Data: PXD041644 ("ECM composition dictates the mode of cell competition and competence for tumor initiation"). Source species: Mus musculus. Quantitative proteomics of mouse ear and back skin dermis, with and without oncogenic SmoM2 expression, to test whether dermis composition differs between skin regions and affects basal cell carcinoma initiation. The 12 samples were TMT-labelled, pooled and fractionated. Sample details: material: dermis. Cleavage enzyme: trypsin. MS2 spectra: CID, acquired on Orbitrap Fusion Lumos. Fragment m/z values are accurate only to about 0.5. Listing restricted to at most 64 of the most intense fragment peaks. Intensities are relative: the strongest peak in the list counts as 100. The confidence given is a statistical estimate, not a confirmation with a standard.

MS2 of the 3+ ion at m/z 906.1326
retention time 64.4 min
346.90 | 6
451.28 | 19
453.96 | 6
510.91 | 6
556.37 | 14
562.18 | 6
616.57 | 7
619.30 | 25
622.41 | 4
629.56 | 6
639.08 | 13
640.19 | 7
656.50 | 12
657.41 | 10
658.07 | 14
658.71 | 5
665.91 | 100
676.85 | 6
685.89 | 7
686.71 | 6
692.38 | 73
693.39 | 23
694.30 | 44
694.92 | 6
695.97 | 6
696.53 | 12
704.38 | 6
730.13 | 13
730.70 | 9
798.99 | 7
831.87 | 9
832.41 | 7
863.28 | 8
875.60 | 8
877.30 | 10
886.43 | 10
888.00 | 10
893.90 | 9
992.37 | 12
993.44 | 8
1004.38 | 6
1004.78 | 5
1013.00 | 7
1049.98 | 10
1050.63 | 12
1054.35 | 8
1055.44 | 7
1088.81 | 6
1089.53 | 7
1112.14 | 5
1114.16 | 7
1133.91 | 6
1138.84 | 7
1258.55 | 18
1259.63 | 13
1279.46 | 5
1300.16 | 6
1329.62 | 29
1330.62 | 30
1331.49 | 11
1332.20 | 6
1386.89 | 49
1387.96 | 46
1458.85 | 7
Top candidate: [TMTpro]-GEAGPP[Oxidation]GPAGFAGPP[Oxidation]GADGQP[Oxidation]GAK[TMTpro], 65% / [TMTpro]-GEAGP[Oxidation]PGPAGFAGPP[Oxidation]GADGQP[Oxidation]GAK[TMTpro], 5%
Too few site-determining ions to place the modification firmly.
Neutral mass: 2715.376 Da
Peaks accounted for (best match): y1+ = 451.28; y4+ = 692.38; y4++ = 346.90; y11+ = 1330.62; y13+ = 1458.85; y13++ = 730.13; y15++ = 831.87; y20++ = 1049.98; b3+ = 562.18; b4+ = 619.30; b7+ = 886.43; b10++ = 556.37; b11+ = 1258.55; b12+ = 1329.62; b15++ = 798.99; b17++ = 863.28; b20++ = 1013.00; b12-H2O++ = 656.50; y12++ or b13++ = 694.30; y4+ M+1 = 693.39; b11+ M+1 = 1259.63; y11+ M+1 = 1331.49